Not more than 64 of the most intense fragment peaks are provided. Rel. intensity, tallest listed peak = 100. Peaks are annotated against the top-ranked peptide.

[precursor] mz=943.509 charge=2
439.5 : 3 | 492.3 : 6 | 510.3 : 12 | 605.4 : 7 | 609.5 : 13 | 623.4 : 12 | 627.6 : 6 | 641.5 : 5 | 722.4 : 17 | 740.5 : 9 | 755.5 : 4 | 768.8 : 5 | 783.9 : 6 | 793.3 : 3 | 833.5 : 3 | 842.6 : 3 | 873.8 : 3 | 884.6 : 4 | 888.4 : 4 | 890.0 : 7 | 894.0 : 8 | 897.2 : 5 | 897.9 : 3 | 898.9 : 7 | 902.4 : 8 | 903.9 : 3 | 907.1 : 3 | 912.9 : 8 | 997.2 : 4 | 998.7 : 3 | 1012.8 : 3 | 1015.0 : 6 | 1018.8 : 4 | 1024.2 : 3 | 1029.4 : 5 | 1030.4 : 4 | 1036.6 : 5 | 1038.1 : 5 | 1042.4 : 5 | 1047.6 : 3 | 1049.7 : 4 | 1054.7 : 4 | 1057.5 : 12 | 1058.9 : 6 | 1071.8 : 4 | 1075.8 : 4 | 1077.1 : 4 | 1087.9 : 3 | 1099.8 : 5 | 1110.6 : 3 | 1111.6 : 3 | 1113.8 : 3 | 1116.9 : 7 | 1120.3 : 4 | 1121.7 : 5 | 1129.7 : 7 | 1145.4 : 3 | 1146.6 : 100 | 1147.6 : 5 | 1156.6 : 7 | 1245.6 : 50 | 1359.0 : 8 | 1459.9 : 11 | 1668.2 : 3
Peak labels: {"755.5": "y7", "902.4": "y8", "1049.7": "y9", "1146.6": "y10", "1245.6": "y11", "1359.0": "y12", "1459.9": "y13", "641.5": "b6", "740.5": "b7", "510.3": "b5-H2O", "722.4": "b7-H2O", "1113.8": "b10-H2O", "623.4": "b6-H2O or y11²⁺", "1147.6": "y10+i"}
ID: ELALTIVPFFLTHNAEA
Est. probability: 99%
Calculated mass: 1884.9985 Da
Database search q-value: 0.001
Termini: one end was not made by the enzyme

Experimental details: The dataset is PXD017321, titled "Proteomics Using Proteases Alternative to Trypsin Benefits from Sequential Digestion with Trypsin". Species of origin: Schizosaccharomyces pombe OY26. Sample details: strain: oy26; material: whole cell lysate; extract: in-gel digest with AspN. The enzyme used for digestion was Asp-N. Acquired on LTQ Orbitrap Elite with CID. Expect fragment mass errors of up to 0.5 m/z.